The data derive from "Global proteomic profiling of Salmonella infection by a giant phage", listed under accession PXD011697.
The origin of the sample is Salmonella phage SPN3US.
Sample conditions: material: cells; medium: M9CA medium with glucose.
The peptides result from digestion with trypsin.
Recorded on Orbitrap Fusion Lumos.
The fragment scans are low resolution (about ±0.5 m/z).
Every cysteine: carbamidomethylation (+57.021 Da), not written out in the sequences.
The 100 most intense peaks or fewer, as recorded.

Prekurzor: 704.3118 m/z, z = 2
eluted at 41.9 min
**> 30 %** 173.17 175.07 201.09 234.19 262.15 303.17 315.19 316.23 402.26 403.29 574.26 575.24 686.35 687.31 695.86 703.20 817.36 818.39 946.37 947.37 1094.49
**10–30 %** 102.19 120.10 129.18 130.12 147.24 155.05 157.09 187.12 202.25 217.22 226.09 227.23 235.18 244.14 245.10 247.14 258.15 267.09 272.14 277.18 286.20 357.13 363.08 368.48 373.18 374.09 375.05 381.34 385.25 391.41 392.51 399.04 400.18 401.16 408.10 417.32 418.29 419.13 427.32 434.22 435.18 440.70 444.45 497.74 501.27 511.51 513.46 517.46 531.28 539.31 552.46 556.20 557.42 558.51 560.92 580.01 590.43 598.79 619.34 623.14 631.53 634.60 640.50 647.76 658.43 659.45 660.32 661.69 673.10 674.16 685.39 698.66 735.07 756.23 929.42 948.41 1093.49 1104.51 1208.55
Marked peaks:
574.26 → y_5+
201.09 → b_2+
173.17 → a_2+
817.36 → y_7+
946.37 → y_8+
402.26 → y_3+
315.19 → b_3+
175.07 → y_1+
687.31 → b_6-H2O+
303.17 → y_2+
120.10 → Imm-F
929.42 → y_8-NH3+
434.22 → a_4+
1093.49 → y_9+
157.09 → y_1-H2O+
Best hit: AENFENEGDVQR - 99%
Mods: none
Elemental formula: C57H86N18O24
Monoisotopic mass: 1406.6062 Da
Precursor mass error: +2.0 ppm
Explained intensity: 30%
Bond coverage: 8 of 11
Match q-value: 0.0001
From protein: Uncharacterized protein (SPN3US_0238, G5DEY1)
Precursor neutral mass: 1406.609 Da